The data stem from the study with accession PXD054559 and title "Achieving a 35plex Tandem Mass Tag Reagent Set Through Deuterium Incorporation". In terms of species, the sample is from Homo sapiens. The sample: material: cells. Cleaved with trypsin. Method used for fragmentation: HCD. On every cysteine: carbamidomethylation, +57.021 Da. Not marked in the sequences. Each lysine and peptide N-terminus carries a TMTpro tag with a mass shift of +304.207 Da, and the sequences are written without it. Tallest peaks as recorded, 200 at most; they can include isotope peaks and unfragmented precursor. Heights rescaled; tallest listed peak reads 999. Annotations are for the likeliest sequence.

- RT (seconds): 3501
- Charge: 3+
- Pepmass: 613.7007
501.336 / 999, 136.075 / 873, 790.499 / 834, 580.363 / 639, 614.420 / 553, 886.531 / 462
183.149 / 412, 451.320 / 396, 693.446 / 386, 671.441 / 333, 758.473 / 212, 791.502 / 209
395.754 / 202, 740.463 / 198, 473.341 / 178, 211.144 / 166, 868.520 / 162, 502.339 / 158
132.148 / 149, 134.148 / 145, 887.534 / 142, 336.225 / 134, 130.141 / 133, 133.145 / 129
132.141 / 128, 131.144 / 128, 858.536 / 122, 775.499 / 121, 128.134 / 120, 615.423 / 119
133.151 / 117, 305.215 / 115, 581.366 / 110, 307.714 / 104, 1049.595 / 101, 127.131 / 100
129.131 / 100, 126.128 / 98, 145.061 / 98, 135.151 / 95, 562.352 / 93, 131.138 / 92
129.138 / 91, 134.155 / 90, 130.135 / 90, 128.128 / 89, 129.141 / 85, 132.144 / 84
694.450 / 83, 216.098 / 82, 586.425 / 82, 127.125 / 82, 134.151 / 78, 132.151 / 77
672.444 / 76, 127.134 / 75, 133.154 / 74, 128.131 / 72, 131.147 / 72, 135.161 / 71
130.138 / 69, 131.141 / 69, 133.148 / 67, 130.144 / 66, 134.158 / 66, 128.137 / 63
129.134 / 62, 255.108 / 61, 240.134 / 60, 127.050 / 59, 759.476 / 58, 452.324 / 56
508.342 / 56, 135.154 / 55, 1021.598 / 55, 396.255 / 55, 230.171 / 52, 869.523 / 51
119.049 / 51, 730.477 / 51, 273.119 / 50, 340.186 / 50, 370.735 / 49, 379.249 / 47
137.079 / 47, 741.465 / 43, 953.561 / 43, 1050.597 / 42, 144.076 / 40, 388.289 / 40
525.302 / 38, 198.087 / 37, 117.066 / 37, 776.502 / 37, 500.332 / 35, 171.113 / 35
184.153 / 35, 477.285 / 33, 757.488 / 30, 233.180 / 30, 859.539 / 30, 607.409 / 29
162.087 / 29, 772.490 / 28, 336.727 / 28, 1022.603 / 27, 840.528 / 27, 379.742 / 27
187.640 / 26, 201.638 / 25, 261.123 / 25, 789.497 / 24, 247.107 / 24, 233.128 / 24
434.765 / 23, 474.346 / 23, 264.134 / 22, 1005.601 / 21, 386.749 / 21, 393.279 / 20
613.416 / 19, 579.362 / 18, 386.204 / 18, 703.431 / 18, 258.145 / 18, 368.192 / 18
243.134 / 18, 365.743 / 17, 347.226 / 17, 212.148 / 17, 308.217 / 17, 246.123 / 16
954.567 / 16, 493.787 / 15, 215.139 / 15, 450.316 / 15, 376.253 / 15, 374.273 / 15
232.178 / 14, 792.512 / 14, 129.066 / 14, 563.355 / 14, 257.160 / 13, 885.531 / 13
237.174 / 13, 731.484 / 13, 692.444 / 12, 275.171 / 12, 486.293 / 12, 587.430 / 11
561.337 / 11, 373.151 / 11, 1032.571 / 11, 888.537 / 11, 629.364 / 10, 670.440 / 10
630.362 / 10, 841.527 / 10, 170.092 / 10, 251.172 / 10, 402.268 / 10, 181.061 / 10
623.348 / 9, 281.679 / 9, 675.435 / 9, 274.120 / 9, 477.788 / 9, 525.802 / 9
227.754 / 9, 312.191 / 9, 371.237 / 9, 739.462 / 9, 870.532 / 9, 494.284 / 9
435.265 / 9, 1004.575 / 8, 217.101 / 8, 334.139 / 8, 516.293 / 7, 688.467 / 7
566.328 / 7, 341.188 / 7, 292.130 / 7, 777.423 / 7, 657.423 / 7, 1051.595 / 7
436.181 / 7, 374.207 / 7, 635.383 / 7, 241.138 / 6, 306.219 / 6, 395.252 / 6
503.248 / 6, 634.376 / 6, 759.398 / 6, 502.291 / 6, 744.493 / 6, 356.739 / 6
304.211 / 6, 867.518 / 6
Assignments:
m/z 501.336: b2
m/z 136.075: imm Y
m/z 790.499: y4
m/z 580.363: y2
m/z 886.531: b6
m/z 183.149: PL-CO internal
m/z 451.320: y1
m/z 693.446: y3
m/z 671.441: b4
m/z 758.473: b5
m/z 791.502: y4 13C
m/z 395.754: y4 2+
m/z 740.463: b5-H2O
m/z 473.341: a2
m/z 211.144: PL internal
m/z 868.520: b6-H2O
m/z 502.339: b2 13C
m/z 132.148: reporter
m/z 134.148: reporter
m/z 887.534: b6 13C
m/z 130.141: reporter
m/z 133.145: reporter
m/z 132.141: reporter
m/z 131.144: reporter
m/z 858.536: a6
m/z 128.134: reporter
m/z 133.151: reporter
m/z 305.215: intact tag
m/z 581.366: y2 13C
m/z 1049.595: b7
m/z 127.131: reporter
m/z 129.131: reporter
m/z 126.128: reporter
m/z 145.061: GS internal
m/z 135.151: reporter
m/z 562.352: y2-H2O
m/z 131.138: reporter
m/z 129.138: reporter
m/z 134.155: reporter
m/z 130.135: reporter
m/z 128.128: reporter
m/z 129.141: reporter
m/z 132.144: reporter
m/z 694.450: y3 13C
m/z 216.098: SQ internal
m/z 586.425: a3
m/z 127.125: reporter
m/z 134.151: reporter
m/z 132.151: reporter
m/z 672.444: b4 13C
m/z 127.134: reporter
m/z 133.154: reporter
m/z 128.131: reporter
m/z 131.147: reporter
m/z 135.161: reporter
m/z 130.138: reporter
m/z 131.141: reporter
m/z 133.148: reporter
m/z 130.144: reporter
m/z 134.158: reporter
m/z 128.137: reporter
m/z 129.134: reporter
m/z 255.108: GSQ-H2O internal
m/z 240.134: IGS-H2O internal
m/z 127.050: GS-H2O internal
m/z 759.476: b5 13C
m/z 452.324: y1 13C
m/z 135.154: reporter
m/z 1021.598: a7
m/z 396.255: y4 2+ 13C
m/z 869.523: b6-H2O 13C
m/z 730.477: a5
m/z 273.119: GSQ internal
m/z 340.186: PLE internal
m/z 137.079: imm Y 13C
m/z 741.465: b5-H2O 13C
m/z 953.561: y5
m/z 1050.597: b7 13C
m/z 198.087: SQ-H2O internal
m/z 117.066: GS-CO internal
m/z 171.113: IG internal
m/z 184.153: PL-CO internal 13C
m/z 477.285: y5 2+
m/z 859.539: a6 13C
m/z 772.490: y4-H2O
m/z 1022.603: a7 13C
m/z 261.123: YP internal
m/z 233.128: YP-CO internal
m/z 474.346: a2 13C
m/z 264.134: QY-CO internal
m/z 386.749: y4-H2O 2+
m/z 386.204: IGSQ internal
m/z 258.145: IGS internal
m/z 243.134: LE internal
m/z 347.226: y3 2+
m/z 212.148: PL internal 13C
m/z 954.567: y5 13C
m/z 215.139: LE-CO internal
m/z 374.273: a1
m/z 792.512: y4 13C2
m/z 563.355: y2-H2O 13C
m/z 731.484: a5 13C
m/z 587.430: a3 13C
m/z 1032.571: b7-NH3
m/z 888.537: b6 13C2
m/z 402.268: b1
m/z 281.679: y2-H2O 2+
m/z 675.435: y3-H2O
m/z 274.120: GSQ internal 13C
m/z 477.788: y5 2+ 13C
m/z 870.532: b6-H2O 13C2
m/z 217.101: SQ internal 13C
m/z 341.188: PLE internal 13C
m/z 292.130: QY internal
m/z 1051.595: b7 13C2
m/z 436.181: GSQY internal
m/z 374.207: YPL internal
m/z 241.138: IGS-H2O internal 13C
m/z 306.219: intact tag 13C
m/z 503.248: YPLE internal
Peptide call: PVIGSQYPLEK
Confidence in the match: almost certain, 99%
Modifications: only the fixed ones
Molecular formula: C73[13C]14H141N15[15N]4O23
Precursor error: +0.2 ppm
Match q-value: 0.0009
From protein: Quinone oxidoreductase (CRYZ, Q08257)
Taxon: Homo sapiens
Observed mass: 1838.080 Da